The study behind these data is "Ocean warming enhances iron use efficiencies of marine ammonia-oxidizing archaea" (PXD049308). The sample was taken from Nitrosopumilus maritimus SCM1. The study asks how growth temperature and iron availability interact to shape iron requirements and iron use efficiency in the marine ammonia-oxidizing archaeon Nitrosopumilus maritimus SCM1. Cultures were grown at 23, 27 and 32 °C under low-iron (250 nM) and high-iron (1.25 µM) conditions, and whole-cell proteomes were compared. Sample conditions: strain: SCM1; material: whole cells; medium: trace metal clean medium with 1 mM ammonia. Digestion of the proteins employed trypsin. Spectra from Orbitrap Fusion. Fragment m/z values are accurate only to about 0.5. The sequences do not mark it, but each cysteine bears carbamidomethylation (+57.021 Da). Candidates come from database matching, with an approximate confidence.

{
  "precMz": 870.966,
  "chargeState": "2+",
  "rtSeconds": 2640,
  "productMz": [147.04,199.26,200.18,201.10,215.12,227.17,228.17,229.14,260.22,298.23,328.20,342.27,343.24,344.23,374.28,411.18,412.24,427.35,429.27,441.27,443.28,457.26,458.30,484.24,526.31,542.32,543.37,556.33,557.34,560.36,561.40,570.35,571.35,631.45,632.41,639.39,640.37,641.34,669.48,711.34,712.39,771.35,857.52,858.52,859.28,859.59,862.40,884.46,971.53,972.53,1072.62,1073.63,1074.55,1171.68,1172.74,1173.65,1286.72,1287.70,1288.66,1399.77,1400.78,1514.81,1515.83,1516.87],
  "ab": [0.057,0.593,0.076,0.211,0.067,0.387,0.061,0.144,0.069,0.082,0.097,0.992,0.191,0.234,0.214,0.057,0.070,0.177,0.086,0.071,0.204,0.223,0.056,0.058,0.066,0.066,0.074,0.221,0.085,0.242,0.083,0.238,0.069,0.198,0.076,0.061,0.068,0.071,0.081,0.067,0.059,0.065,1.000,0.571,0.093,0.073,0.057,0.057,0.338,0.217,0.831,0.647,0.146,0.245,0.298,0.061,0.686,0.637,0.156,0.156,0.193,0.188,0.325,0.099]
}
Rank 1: ILDIDVTNPEAWNLK
Assignment confidence: 0.99
Chemical formula: C79H125N19O25 | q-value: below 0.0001 | From protein: Tetratricopeptide TPR_2 repeat protein (Nmar_0681, A9A488) | Protein positions: 96-110 | Organism: Nitrosopumilus maritimus
Interpreted peaks:
147.04,y1
260.22,y2
374.28,y3
560.36,y4
631.45,y5
857.52,y7
429.27,y7(2+)
971.53,y8
1072.62,y9
1171.68,y10
1286.72,y11
1399.77,y12
1514.81,y13
227.17,b2
342.27,b3
570.35,b5
669.48,b6
884.46,b8
543.37,y4-NH3
199.26,a2
427.35,a4
641.34,a6
561.40,y4 13C
571.35,b5 13C
632.41,y5 13C
858.52,y7 13C
972.53,y8 13C
1073.63,y9 13C
1287.70,y11 13C